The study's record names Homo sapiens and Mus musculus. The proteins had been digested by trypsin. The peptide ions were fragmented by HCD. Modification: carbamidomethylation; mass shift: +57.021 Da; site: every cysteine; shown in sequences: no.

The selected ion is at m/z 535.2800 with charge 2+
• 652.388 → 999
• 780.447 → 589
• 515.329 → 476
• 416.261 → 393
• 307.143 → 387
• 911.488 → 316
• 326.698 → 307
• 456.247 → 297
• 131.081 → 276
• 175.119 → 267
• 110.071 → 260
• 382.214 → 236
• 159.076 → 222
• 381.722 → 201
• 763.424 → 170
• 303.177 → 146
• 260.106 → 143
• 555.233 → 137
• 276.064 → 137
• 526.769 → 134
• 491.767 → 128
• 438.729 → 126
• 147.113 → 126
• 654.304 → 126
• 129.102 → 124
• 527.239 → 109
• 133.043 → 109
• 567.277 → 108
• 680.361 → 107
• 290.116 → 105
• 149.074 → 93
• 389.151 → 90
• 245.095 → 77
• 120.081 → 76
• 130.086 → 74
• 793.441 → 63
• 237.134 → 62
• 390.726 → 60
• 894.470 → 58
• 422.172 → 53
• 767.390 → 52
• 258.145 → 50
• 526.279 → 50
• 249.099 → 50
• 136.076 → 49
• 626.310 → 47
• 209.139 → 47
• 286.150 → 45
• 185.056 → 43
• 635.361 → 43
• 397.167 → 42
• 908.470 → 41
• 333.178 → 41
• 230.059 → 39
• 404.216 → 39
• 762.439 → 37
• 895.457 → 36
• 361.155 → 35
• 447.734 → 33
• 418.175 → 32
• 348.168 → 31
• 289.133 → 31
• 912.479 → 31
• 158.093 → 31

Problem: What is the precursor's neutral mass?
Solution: The neutral mass is 1068.545 Da, from (m/z − 1.00728) × 2.

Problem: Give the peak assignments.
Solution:
110.071 imm H
131.081 a2+
158.093 y1-NH3+
159.076 b2+
175.119 y1+
209.139 HV-CO internal
237.134 HV internal
260.106 MQ internal
286.150 y2-NH3+
290.116 b3+
303.177 y2+
326.698 y5++
382.214 y6-NH3++
390.726 y6++
397.167 MQH internal
416.261 y3+
418.175 b4+
447.734 y7-NH3++
456.247 y7++
491.767 y8++
515.329 y4+
526.279 precursor-H2O++
526.769 precursor-NH3++
527.239 a5+
555.233 b5+
626.310 a6+
635.361 y5-NH3+
652.388 y5+
654.304 b6+
763.424 y6-NH3+
767.390 b7+
780.447 y6+
911.488 y7+

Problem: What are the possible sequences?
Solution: SAMQHVLQR
How sure: confident